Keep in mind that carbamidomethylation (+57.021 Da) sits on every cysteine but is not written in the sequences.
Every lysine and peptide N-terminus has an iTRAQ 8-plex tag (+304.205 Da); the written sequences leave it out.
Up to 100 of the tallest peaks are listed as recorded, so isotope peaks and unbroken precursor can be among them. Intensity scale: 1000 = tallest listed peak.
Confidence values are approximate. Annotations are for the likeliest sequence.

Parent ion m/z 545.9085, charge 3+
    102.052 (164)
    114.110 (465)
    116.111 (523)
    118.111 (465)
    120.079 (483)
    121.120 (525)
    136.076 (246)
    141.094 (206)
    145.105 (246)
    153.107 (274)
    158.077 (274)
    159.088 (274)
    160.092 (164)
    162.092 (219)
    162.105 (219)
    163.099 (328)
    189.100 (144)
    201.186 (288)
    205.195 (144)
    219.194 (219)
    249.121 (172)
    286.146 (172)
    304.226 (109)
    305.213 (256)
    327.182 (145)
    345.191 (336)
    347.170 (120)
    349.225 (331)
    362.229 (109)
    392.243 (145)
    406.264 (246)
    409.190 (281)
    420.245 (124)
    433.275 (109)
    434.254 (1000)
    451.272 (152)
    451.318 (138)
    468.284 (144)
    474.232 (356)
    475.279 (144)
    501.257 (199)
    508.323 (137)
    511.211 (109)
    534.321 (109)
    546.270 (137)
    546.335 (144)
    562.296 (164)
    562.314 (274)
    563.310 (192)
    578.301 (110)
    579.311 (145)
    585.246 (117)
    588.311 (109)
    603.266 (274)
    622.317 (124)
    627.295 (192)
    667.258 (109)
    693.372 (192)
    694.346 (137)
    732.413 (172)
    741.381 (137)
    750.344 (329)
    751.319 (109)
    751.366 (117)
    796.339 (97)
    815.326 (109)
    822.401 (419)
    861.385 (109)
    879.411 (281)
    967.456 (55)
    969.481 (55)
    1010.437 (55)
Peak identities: 409.190 (y3 +SM(ox)R), 434.254 (b1 +E), 562.314 (b2 +Q), 693.372 (b3 +M), 822.401 (b4 +E), 969.481 (b5 +F), 345.191 (y3-CH4SO), 474.232 (y4-CH4SO), 750.344 (y6-CH4SO), 796.339 (y6-H2O), 1010.437 (y8-CH4SO), 406.264 (a1), 534.321 (a2), 305.213 (tag ion), 114.110 (reporter ion), 116.111 (reporter ion), 118.111 (reporter ion), 121.120 (reporter ion)
Putative peptide: EQMEFEESM(ox)R
Certainty: probable
Other contenders: none in contention
Molecular formula: C60[13C]7H106N17[15N]O25S2
Error: -11.4 ppm
Bond coverage: 6 of 9
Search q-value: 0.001
Source protein: Dedicator of cytokinesis 2 (DOCK2, A0ABI7Z8K3)
Residues: 762-771
Species: Felis catus
Precursor neutral mass: 1634.704 Da

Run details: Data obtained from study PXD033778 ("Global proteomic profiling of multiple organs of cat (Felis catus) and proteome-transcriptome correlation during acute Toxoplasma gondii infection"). Sample: Felis catus. Experimental condition: time: 7 days post-infection. Digestion: trypsin. Run on TripleTOF 5600.